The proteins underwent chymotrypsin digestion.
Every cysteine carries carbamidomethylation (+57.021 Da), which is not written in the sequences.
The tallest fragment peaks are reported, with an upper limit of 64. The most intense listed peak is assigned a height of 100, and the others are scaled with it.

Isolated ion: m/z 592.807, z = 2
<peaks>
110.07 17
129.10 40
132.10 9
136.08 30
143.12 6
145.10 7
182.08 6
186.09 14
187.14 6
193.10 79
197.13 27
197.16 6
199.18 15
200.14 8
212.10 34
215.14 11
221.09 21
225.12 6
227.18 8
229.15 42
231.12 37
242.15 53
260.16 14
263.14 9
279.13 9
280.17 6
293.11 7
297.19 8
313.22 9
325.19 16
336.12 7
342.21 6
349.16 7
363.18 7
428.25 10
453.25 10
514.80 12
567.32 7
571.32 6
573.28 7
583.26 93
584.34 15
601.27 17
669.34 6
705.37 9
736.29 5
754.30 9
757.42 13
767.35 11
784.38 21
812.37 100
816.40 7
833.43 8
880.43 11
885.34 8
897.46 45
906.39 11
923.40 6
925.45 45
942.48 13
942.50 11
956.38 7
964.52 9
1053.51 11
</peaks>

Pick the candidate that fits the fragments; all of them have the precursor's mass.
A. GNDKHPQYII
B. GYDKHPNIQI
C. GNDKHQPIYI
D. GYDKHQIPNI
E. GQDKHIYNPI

Option B. How many b and y ions match? 2 for A, 10 for B, 2 for C, 7 for D and 4 for E.

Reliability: firm, 99%
Identified fragments:
812.37: b7
583.26: b5-H2O
193.10: a2
242.15: y2-H2O
925.45: b8
897.46: a8
212.10: internal PN
136.08: imm(Y)
784.38: a7
221.09: b2
601.27: b5
110.07: imm(H)
325.19: internal PNI
584.34: y5
260.16: y2
1053.51: b9
453.25: internal PNIQ
964.52: y8
132.10: y1
567.32: y5-NH3
573.28: a5
336.12: b3
349.16: internal HPN